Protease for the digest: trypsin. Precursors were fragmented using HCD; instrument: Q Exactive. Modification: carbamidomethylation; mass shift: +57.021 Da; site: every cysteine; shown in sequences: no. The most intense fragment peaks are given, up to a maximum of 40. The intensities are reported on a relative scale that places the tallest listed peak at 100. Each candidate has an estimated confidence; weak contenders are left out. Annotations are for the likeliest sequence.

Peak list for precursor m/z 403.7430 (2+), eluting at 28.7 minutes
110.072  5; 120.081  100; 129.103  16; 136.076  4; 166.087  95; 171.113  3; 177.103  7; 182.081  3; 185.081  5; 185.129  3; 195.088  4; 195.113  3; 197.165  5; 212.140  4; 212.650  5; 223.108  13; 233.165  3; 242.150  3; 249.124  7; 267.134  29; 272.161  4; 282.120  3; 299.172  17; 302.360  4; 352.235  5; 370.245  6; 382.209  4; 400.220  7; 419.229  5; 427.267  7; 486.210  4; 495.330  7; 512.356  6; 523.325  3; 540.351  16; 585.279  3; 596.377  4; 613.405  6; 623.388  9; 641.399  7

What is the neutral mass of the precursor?
805.471 Da, calculated as (m/z − 1.00728) × 2.

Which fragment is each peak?
120.081 = immonium F, 166.087 = y1, 171.113 = internal GL, 242.150 = internal IQ, 249.124 = y2-18, 267.134 = y2, 272.161 = internal GLT, 299.172 = internal IQG, 352.235 = b3-18, 370.245 = b3, 400.220 = internal QGLT, 419.229 = y4-18, 427.267 = b4, 512.356 = a5, 523.325 = b5-17, 540.351 = b5, 613.405 = a6, 623.388 = b6-18, 641.399 = b6

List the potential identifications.
1) KIQGLTF (high)

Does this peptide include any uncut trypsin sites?
The sequence shows 1: after K1.

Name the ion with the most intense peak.
You are looking at immonium F at m/z 120.081, which corresponds to the immonium ion of phenylalanine.

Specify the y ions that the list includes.
y1 and y2.